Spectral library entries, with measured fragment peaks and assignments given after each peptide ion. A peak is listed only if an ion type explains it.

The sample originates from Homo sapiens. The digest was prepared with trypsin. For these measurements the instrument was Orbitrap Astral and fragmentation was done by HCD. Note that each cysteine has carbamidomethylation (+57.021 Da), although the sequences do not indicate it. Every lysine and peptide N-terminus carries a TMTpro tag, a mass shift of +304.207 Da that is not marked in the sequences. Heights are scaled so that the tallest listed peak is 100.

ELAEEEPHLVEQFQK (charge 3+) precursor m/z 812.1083
110.0709 29 H immonium
207.1250 29 internal PH-CO
235.1185 39 internal PH
259.0924 12 internal EE
305.2130 16 whole tag
434.2575 24 b1
451.3188 61 y1
547.3391 12 b2
579.3772 20 y2
606.3167 32 y12+++
618.3756 15 b3
620.3105 53 b8++
658.3752 12 y8-NH3++
676.8489 26 b9++
715.4090 10 y9++
726.3832 8 b10++
747.4199 36 b4
876.4675 22 b5
983.5488 10 y5
1005.5040 100 b6
1082.6132 8 y6
1195.7028 9 y7
Estimated confidence: 0.99

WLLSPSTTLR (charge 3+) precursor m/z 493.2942
175.1184 34 y1
305.2137 24 whole tag
337.6929 16 y6++
463.3032 25 a1
472.2883 20 y4-H2O
491.2917 50 b1
577.3269 24 y5
604.3771 100 b2
674.3782 41 y6
717.4721 20 b3
761.4182 40 y7
Estimated confidence: 0.99

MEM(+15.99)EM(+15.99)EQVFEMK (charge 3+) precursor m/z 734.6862
120.0804 34 F immonium
305.2144 25 whole tag
436.2580 33 b1
451.3187 100 y1
565.2988 36 b2
582.3605 42 y2
711.3969 32 y3
712.3354 77 b3
841.3745 54 b4
957.5443 46 y5
Estimated confidence: 0.99

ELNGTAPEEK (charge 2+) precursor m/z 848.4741
305.2139 23 whole tag
406.2629 19 a1
434.2534 35 b1
661.3788 15 b3
709.4005 13 y3
806.4584 100 y4
877.4888 14 y5
890.4863 26 b6
Estimated confidence: 0.99